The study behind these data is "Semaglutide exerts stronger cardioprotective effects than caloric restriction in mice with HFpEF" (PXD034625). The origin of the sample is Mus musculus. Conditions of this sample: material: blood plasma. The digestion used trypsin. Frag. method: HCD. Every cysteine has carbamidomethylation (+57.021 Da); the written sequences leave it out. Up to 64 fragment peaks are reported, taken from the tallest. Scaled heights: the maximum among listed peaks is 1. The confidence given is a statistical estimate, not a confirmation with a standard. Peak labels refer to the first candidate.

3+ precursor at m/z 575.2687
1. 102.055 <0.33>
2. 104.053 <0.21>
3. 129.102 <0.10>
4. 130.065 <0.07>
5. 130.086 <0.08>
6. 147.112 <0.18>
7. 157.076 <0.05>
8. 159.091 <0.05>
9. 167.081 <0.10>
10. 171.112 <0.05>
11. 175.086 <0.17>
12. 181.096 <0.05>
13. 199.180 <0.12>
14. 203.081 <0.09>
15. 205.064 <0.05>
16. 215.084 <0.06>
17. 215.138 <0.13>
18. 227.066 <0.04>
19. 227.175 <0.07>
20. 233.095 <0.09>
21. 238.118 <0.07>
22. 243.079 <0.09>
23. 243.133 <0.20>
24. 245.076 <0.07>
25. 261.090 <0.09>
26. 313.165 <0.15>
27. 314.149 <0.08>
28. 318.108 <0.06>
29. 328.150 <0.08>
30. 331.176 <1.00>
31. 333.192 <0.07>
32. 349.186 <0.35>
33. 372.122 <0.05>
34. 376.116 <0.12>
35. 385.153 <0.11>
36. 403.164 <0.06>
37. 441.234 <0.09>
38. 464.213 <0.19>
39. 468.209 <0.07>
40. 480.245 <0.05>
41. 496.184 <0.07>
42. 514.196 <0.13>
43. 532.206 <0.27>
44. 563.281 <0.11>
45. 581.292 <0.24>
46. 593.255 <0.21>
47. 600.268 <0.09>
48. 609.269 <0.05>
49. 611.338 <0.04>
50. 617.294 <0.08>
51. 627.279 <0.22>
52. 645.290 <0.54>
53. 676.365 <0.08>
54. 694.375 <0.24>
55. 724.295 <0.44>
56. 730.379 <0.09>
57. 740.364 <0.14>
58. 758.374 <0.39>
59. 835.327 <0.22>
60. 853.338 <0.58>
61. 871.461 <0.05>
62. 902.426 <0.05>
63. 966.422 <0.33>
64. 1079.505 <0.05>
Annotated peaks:
- 147.112: y1+ +K
- 349.186: y2+ +W[Oxidation]
- 464.213: y3+ +D
- 593.255: y4+ +E
- 724.295: y5+ +M
- 853.338: y6+ +E
- 966.422: y7+ +I
- 1079.505: y8+ +L
- 205.064: b2+ +M[Oxidation]G
- 403.164: b4+ +PT
- 532.206: b5+ +E
- 645.290: b6+ +L
- 758.374: b7+ +L
- 871.461: b8+ +I
- 129.102: y1-H2O+
- 130.086: y1-NH3+
- 331.176: y2-H2O+
- 835.327: y6-H2O+
- 238.118: b3-CH4SO+
- 385.153: b4-H2O+
- 468.209: b5-CH4SO+
- 514.196: b5-H2O+
- 581.292: b6-CH4SO+
- 627.279: b6-H2O+
- 694.375: b7-CH4SO+
- 740.364: b7-H2O+
- 617.294: a6+
- 730.379: a7+
- 199.180: int. LL-CO
- 215.138: int. EL-CO
- 227.066: int. ED-H2O
- 227.175: int. LL
- 233.095: int. EM-CO
- 243.079: int. EM-H2O
- 243.133: int. EL
- 245.076: int. ED
- 261.090: int. EM
- 318.108: int. DW[Oxidation]
- 328.150: int. PTE
- 376.116: int. MED
- 441.234: int. PTEL
- 102.055: immonium E
- 104.053: immonium M
- 159.091: immonium W
Suggested sequence: M[Oxidation]GPTELLIEMEDW[Oxidation]K (98%)
PTMs: oxidation on M1 and oxidation on W13
Chemical formula: C75H118N16O26S2
Intensity explained: 84%
Bond coverage: 11 of 13